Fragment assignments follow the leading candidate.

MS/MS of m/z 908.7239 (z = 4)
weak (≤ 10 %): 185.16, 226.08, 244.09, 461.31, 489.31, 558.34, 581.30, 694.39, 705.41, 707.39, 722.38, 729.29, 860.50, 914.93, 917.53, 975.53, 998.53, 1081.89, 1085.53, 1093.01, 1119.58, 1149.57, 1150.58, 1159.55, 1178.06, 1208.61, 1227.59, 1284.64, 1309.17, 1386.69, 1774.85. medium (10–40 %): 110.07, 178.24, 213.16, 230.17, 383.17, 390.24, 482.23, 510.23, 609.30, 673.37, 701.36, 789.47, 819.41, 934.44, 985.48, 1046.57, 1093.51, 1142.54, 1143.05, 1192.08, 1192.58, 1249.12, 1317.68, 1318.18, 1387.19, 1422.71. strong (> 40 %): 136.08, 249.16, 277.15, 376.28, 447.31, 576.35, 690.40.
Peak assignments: 376.28 -> y1 +K(tmt) | 447.31 -> y2 +A | 576.35 -> y3 +E | 690.40 -> y4 +N | 789.47 -> y5 +V | 860.50 -> y6 +A | 975.53 -> y7 +D | 1119.58 -> y16++ | 1317.68 -> y20++ | 277.15 -> b2 +YL | 390.24 -> b3 +I | 489.31 -> b4 +V | 998.53 -> b9 | 1386.69 -> b23++ | 558.34 -> y3-H2O | 673.37 -> y4-NH3 | 1309.17 -> y20-NH3++ | 249.16 -> a2 | 461.31 -> a4 | 185.16 -> int IV-CO | 213.16 -> int IV | 226.08 -> int NE-H2O | 244.09 -> int NE | 707.39 -> int EGYK(tmt) | 917.53 -> int PLEGYK(tmt) | 110.07 -> imm H | 136.08 -> imm Y | 230.17 -> tag ion | 1318.18 -> y20++ 13C
Leading candidate: YLIVVTDGHPLEGYK(tmt)EPC(cam)GGLEDAVNEAK(tmt)
Certainty: good, 90%
Other candidates: none in contention
Chemical formula: C156[13C]8H257N37[15N]2O51S
Theoretical neutral mass: 3630.8645 Da
Precursor mass error: +0.5 ppm
Matched intensity: 66%
Protein's organism: Felis catus
Measured neutral mass: 3630.866 Da

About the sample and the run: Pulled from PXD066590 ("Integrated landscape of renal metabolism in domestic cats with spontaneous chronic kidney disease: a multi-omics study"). The sample derives from Felis catus. Experimental condition: material: kidney medulla. The sample was digested using trypsin. The spectra were recorded on Orbitrap Fusion Lumos.